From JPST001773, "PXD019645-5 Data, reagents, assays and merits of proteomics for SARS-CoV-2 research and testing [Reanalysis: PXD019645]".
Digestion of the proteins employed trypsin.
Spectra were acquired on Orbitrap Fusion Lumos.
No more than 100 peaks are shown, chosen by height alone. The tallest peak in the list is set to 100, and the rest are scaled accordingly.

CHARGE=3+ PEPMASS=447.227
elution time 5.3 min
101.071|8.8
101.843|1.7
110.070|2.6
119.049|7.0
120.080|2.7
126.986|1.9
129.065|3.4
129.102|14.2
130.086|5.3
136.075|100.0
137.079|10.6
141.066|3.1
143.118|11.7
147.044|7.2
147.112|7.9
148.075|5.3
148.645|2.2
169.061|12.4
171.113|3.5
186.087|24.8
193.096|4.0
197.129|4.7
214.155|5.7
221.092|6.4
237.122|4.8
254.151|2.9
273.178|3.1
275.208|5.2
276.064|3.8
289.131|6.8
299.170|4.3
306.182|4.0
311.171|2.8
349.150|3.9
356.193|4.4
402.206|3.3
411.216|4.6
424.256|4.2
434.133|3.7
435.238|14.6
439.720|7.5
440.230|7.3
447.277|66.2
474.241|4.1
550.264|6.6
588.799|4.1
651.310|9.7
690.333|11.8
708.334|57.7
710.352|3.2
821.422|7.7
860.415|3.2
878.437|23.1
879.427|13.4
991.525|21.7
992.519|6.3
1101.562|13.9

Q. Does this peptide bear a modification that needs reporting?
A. Yes, as follows: carbamidomethylation on C10.

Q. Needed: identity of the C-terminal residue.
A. It is lysine (K).

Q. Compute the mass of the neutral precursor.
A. 1338.659 Da, found by subtracting 1.00728 from the m/z and multiplying the difference by 3.

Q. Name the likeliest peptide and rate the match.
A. YGQLGLGTDC(cam)KK [99%]

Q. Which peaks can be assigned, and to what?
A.
  101.07 Imm-Q
  129.10 y(1)-H2O
  130.09 y(1)-NH3
  136.08 Imm-Y
  137.08 Imm-Y iso1
  143.12 int(LG-CO)
  147.11 y(1)
  171.11 int(LG)
  186.09 int(GQ)
  193.10 a(2)
  221.09 b(2)
  275.21 y(2)
  276.06 int(DC(cam))
  289.13 int(C(cam)K)
  299.17 int(GQL)
  349.15 b(3)
  356.19 int(GQLG)
  402.21 y(7)-H2O²⁺
  411.22 y(7)²⁺
  434.13 int(GTDC(cam))
  435.24 y(3)
  439.72 y(8)²⁺
  550.26 y(4)
  588.80 y(11)²⁺
  651.31 y(5)
  690.33 y(6)-H2O
  708.33 y(6)
  821.42 y(7)
  878.44 y(8)
  991.53 y(9)
  1101.56 y(10)-H2O

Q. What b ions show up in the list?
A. b2 and b3.

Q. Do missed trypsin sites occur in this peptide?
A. 1 left uncut: after K11.

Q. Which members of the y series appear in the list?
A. y1, y2, y3, y4, y5, y6, y7, y8, y9 and y11.

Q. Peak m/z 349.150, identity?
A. Identity of m/z 349.150: b(3) - the first 3 residues (YGQ), charge 1+.